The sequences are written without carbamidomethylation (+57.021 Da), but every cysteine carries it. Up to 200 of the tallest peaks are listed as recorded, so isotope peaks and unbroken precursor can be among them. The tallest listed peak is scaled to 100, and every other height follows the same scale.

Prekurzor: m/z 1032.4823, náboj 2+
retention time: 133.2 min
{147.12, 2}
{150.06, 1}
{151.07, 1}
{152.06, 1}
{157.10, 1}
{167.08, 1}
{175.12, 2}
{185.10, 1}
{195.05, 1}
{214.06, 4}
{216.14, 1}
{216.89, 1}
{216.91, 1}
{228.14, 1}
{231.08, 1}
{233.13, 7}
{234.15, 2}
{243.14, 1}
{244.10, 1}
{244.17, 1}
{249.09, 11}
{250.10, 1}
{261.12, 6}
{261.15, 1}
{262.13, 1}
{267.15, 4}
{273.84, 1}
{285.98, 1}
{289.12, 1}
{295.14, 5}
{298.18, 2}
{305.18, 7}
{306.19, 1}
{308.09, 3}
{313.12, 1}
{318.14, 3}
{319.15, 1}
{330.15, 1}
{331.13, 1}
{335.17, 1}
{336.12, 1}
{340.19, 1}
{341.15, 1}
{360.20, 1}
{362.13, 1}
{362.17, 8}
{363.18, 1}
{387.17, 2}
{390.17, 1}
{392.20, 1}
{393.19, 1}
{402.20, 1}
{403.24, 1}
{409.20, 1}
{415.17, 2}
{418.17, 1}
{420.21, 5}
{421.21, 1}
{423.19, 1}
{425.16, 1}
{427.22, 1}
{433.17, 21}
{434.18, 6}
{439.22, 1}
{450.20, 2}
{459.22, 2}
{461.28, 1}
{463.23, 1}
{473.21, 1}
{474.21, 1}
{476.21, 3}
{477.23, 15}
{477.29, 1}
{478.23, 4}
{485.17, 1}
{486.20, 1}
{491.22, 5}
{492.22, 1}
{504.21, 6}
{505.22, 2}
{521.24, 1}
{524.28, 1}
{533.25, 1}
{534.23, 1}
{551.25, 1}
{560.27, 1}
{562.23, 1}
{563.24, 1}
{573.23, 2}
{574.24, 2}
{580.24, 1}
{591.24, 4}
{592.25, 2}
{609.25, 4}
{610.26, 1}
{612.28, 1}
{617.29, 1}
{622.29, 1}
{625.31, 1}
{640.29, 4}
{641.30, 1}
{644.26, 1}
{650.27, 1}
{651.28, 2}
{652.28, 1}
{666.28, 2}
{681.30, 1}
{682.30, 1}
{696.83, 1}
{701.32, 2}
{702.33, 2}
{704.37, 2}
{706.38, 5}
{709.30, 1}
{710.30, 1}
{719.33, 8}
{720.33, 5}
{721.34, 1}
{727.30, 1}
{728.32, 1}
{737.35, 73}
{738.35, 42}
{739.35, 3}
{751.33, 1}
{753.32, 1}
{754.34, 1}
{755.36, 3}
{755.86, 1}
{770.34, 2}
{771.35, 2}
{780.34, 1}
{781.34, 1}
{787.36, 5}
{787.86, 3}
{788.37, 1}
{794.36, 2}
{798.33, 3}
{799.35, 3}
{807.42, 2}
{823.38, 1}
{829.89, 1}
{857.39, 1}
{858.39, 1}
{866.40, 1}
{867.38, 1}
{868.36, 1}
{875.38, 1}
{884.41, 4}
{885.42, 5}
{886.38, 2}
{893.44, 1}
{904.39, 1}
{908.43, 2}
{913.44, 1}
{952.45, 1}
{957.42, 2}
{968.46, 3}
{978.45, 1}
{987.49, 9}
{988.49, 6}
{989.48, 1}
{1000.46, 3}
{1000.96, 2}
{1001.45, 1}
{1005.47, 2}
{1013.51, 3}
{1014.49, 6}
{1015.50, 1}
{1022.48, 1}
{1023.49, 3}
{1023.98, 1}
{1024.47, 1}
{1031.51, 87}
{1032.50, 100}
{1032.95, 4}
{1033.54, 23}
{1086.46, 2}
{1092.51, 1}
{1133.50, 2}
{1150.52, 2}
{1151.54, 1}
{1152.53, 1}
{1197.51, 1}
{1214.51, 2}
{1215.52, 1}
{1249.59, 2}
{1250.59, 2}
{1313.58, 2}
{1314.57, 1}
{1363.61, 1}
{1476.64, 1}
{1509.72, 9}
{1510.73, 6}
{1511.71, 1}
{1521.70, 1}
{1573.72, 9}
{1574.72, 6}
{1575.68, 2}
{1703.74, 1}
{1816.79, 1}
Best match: VLGRDCNETSFFFDAASK (very likely, 90%)
Modified residues: only the fixed ones | Formula: C90H134N24O30S | Calculated mass: 2062.9418 Da | Error: +4.0 ppm | Matched intensity: 7% | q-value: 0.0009 | Protein: Band 4.1-like protein 4 (epb41l4a, O57457) | Location: 261-278 | Organism: Danio rerio | Order not fixed by the main ion series: V1-C6, E8-F11, D14-A15
What each peak is:
* 147.12 = y1
* 216.14 = y2-H2O
* 234.15 = y2
* 305.18 = y3
* 306.19 = y3 M+1
* 640.29 = b11^2
* 753.32 = y13-H2O^2
* 787.36 = b13^2
* 787.86 = b13^2 M+1
* 1023.49 = precursor-H2O^2
* 1249.59 = y11
* 1250.59 = y11 M+1
* 1363.61 = y12
* 1573.72 = b13
* 1574.72 = b13 M+1

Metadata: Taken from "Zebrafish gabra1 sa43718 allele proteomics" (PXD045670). Sample organism: Danio rerio. The sample: material: whole brain homogenate. enzyme=trypsin. The data come from Q Exactive.